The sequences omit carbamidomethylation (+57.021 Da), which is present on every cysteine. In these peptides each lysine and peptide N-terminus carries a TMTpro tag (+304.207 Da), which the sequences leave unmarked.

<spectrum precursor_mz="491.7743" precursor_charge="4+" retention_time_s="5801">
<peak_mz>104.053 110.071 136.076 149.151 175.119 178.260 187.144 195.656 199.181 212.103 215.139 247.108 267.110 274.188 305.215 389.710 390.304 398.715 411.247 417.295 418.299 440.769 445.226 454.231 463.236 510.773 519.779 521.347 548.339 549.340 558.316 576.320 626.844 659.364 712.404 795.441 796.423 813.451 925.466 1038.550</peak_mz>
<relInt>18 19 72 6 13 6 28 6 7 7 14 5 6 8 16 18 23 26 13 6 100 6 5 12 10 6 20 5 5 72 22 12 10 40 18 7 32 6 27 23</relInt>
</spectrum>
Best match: IMYTILEHTFHVR (almost certain)
Modified residues: only the fixed ones
Elemental formula: C85[13C]7H143N21[15N]2O22S
Calculated monoisotopic mass: 1963.0674 Da
Share of listed intensity explained: 92%
Bonds covered: 12 of 12
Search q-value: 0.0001
Source protein: Glycine--tRNA ligase (Gars1, Q9CZD3)
Taxon: Mus musculus
Observed mass: 1963.068 Da
Residues the ladder does not order: none
Peak annotations: y1 175.119, y2 274.188, y3 411.247, y4 558.316, y5 659.364, y6 796.423, y6(2+) 398.715, y7 925.466, y7(2+) 463.236, y8 1038.550, y8(2+) 519.779, y9(2+) 576.320, y10(2+) 626.844, b1 418.299, b2 549.340, b3 712.404, b4 813.451, y6-18(2+) 389.710, y7-18(2+) 454.231, y8-18(2+) 510.773, b4-18 795.441, a1 390.304, a2 521.347, internal TI-28 187.144, internal TI 215.139, internal EH 267.110, Imm-M 104.053, Imm-H 110.071, Imm-Y 136.076, intact tag 305.215

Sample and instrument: Material from Mus musculus was analysed. Sample details: material: heart. Proteolytic enzyme: trypsin. The fragmentation method was HCD, and the measurements were made on Orbitrap Fusion Lumos.